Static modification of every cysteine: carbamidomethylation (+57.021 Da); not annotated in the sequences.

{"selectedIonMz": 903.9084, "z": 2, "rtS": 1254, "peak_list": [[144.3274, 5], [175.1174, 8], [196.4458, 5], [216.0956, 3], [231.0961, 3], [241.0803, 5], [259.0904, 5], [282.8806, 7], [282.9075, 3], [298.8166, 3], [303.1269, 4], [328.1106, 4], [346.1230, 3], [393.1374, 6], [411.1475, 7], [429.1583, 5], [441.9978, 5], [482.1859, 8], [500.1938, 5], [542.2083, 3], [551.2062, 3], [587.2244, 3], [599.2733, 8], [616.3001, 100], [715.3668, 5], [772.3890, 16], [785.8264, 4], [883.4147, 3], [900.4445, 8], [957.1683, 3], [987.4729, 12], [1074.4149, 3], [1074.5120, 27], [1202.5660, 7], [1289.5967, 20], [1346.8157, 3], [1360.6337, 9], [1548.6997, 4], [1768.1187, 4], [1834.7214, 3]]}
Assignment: EESTASQSSQGVPTNER
Reliability: high, 99%
Lower-ranked matches: none
Modified residues: none
Error: -0.3 ppm
Matched intensity: 79%
Backbone bonds with an ion: 12 of 16
Source protein: RNA polymerase II subunit A C-terminal domain phosphatase (CTDP1, A0A671TIJ7)
Location: 375-391
Measured neutral mass: 1805.802 Da
Residues the ladder does not order: P13-E16
Fragment assignments:
mz,ion
175.1174,y1
616.3001,y5
715.3668,y6
772.3890,y7
900.4445,y8
987.4729,y9
1074.5120,y10
1202.5660,y11
1289.5967,y12
1360.6337,y13
1548.6997,y15
259.0904,b2
346.1230,b3
599.2733,y5-NH3
883.4147,y8-NH3
241.0803,b2-H2O
328.1106,b3-H2O
429.1583,b4-H2O
500.1938,b5-H2O
587.2244,b6-H2O
1074.4149,b11-H2O
231.0961,a2
216.0956,internal SQ
303.1269,internal SQS

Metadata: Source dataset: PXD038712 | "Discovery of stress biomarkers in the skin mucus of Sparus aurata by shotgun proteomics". This one is from Sparus aurata. Conditions of this sample: material: skin mucus; treatment: hypoxia. The proteins underwent trypsin digestion. Instrument used: Q Exactive.